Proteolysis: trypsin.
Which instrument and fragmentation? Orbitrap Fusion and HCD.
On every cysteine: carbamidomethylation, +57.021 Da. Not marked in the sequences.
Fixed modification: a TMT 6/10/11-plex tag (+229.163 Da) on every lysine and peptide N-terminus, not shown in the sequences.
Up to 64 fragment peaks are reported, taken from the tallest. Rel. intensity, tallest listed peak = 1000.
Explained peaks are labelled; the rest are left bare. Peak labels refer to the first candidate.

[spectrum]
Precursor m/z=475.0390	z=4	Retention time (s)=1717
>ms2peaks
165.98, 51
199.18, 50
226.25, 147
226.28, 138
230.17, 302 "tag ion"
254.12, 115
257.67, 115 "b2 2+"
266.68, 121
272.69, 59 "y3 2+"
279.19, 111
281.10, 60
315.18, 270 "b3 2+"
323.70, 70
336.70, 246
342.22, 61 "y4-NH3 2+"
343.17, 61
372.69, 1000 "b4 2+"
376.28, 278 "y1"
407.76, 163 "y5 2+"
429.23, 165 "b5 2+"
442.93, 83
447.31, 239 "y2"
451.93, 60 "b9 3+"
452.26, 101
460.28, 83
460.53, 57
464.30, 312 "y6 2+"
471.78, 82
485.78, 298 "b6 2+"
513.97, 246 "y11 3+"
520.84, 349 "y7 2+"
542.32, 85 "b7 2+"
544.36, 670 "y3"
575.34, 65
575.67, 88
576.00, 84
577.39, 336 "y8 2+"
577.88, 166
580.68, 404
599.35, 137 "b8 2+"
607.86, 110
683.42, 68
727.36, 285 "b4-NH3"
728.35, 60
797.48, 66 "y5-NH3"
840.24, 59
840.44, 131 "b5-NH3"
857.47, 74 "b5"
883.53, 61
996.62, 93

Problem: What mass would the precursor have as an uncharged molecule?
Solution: First m/z − 1.00728, then × 4: 1896.127 Da.

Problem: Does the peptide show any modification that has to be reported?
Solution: No, there is none to report.

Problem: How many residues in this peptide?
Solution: Length: 12 residues.

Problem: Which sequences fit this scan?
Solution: QRDDILINRPAK 99%

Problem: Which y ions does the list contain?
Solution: y1, y2, y3, y5, y6, y7, y8 and y11.

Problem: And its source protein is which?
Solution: U3 small nucleolar RNA-associated protein 15 homolog (UTP15, Q8TED0), residues 347 to 358.

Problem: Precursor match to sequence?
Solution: Theoretical m/z 475.0400; mass error -2.2 ppm.